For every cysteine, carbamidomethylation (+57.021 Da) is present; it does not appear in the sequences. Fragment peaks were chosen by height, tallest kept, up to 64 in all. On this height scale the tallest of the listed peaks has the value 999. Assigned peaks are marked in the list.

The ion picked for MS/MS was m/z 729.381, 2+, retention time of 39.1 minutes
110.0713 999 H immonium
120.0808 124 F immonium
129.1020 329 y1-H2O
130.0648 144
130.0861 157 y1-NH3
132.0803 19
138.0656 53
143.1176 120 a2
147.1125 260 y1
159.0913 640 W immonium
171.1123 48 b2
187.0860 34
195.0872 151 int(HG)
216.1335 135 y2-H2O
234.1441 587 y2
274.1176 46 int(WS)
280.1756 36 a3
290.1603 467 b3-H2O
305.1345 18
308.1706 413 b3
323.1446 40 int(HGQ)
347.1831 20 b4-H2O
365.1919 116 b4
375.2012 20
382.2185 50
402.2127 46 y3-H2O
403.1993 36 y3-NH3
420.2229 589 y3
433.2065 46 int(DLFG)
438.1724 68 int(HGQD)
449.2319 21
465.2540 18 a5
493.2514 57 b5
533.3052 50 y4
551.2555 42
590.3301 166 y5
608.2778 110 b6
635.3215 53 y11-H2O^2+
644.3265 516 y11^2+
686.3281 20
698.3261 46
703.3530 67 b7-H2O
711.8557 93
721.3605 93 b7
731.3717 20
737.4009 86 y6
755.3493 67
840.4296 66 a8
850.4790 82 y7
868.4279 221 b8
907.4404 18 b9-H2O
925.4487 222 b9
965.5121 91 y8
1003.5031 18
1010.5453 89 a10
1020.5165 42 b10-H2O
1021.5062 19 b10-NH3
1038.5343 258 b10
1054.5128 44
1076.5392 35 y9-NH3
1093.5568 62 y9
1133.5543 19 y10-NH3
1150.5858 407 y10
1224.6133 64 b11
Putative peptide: GLHGQDLFGIWSK
Posterior probability: 99%
Could also be: nothing close
Molecular formula: C68H100N18O18
Theoretical neutral mass: 1456.7463 Da
Share of listed intensity explained: 92%
Backbone bonds with an ion: 11 of 12
From protein: Prostatic acid phosphatase (ACP3, P15309)
Residues: 196-208
Protein's organism: Homo sapiens
Residues whose order the peaks leave open: G1-L2

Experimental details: The sample was prepared from Homo sapiens. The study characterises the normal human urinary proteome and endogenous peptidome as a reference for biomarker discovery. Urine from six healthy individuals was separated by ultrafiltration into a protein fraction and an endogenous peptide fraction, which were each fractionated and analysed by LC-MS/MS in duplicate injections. Recorded for this sample: material: urine; clinical group: healthy; extract: protein fraction (ultrafiltration retentate, digested); fraction: fraction 6; method: LC-MS/MS, Q Exactive. MS/MS fragmentation: HCD.